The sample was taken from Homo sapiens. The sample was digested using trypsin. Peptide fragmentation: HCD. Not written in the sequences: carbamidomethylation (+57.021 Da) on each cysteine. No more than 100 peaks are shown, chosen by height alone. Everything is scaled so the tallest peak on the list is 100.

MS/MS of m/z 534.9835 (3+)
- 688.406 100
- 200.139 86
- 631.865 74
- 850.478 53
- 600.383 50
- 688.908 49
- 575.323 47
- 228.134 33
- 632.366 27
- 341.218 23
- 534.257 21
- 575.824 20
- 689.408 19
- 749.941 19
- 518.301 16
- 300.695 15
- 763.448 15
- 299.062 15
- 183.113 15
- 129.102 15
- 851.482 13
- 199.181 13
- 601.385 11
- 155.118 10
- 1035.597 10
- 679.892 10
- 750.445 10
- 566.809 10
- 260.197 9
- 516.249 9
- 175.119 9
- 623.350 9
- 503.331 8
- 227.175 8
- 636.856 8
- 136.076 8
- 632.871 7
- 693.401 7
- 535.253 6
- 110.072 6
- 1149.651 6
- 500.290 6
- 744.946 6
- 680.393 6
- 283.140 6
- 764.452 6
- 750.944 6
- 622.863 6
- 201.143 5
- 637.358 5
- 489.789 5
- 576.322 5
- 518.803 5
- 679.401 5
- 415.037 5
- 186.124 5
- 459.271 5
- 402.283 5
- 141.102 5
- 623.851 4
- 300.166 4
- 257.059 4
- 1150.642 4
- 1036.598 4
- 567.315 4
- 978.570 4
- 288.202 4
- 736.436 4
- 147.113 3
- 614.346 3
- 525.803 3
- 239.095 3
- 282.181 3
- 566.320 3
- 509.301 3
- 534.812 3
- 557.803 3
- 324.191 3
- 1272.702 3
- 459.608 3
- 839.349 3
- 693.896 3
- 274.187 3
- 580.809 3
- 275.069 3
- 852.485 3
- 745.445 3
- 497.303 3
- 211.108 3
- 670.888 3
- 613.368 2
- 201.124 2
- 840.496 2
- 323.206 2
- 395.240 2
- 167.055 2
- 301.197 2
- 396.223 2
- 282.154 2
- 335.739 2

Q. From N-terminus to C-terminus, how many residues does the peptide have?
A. Its length is 14 residues.

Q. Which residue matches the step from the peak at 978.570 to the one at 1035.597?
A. For a gap of 57.027, the match is glycine (G), with residue mass 57.021.

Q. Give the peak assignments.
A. y1 (175.119); y2 (274.187); y3 (402.283); y4 (503.331); y5 (600.383); y5(2+) (300.695); y6 (763.448); y7 (850.478); y8 (978.570); y8(2+) (489.789); y9 (1035.597); y9(2+) (518.301); y10(2+) (575.323); y11(2+) (631.865); y12(2+) (688.406); y12(3+) (459.271); y13(2+) (744.946); b2 (228.134); b3 (341.218); b8 (840.496); y9-18(2+) (509.301); y10-18(2+) (566.320); y10-17(2+) (566.809); y11-18(2+) (622.863); y11-17(2+) (623.350); y12-18(2+) (679.401); y12-17(2+) (679.892); b2-17 (211.108); b3-18 (323.206); b3-17 (324.191); b7-17 (736.436); a2 (200.139); internal-GK (186.124); internal-LL-28 (199.181); internal-LL (227.175); internal-NGK (300.166); immonium Y (136.076); a2+i (201.143); y5(2+)+i (301.197); y12(3+)+i (459.608); y9(2+)+i (518.803); y10-17(2+)+i (567.315); y10(2+)+i (575.824); y10(2+)+2i (576.322); y5+i (601.385); y11-17(2+)+i (623.851); y11(2+)+i (632.366); y11(2+)+2i (632.871); y12-17(2+)+i (680.393); y12(2+)+i (688.908); y12(2+)+2i (689.408); y13(2+)+i (745.445); y6+i (764.452); y7+i (851.482); y7+2i (852.485); y9+i (1036.598)

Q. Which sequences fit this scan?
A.
  NLLLNGKSYPTKVR [0.99]